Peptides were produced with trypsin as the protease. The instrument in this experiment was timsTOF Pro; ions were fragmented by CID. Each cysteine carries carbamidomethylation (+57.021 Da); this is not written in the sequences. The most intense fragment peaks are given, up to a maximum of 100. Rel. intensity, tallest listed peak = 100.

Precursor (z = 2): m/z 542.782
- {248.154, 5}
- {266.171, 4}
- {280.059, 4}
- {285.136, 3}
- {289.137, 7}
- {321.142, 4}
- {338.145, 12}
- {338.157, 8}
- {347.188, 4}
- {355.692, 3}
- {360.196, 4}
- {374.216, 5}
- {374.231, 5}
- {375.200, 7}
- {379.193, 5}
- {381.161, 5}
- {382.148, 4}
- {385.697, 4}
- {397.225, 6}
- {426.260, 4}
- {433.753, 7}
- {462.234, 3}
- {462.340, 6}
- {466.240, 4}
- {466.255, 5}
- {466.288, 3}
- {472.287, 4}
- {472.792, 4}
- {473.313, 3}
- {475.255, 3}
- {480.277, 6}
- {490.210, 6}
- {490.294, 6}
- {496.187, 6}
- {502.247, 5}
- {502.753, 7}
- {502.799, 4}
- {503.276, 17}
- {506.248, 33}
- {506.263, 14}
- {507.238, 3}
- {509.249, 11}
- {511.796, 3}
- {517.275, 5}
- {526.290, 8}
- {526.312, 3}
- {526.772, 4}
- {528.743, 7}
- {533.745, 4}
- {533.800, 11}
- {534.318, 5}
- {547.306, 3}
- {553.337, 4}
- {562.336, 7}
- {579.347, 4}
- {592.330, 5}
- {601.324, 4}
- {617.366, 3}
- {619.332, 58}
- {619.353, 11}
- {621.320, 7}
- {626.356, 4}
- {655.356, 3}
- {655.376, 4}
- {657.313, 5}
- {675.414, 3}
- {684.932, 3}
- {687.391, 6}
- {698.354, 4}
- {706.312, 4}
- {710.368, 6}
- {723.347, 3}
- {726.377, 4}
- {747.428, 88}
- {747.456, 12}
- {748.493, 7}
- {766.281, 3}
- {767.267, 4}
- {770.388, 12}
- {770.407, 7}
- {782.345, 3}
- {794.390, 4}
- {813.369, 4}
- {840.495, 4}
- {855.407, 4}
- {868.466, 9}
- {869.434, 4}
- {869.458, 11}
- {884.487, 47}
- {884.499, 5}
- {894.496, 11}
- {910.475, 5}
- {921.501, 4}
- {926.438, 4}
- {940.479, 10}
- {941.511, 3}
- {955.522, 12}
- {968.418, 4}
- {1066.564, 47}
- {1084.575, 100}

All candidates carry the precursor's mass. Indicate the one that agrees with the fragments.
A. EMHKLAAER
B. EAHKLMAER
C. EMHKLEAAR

B, that is, EAHKLMAER. The matched b and y ions number 4 for A, 11 for B and 1 for C.

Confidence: 99%
Matched peaks:
338.145 b3
355.692 b6^2
374.216 y6^2
375.200 y3
466.240 b4
506.248 y4
601.324 y5-H2O
619.332 y5
710.368 b6
747.428 y6
884.487 y7
955.522 y8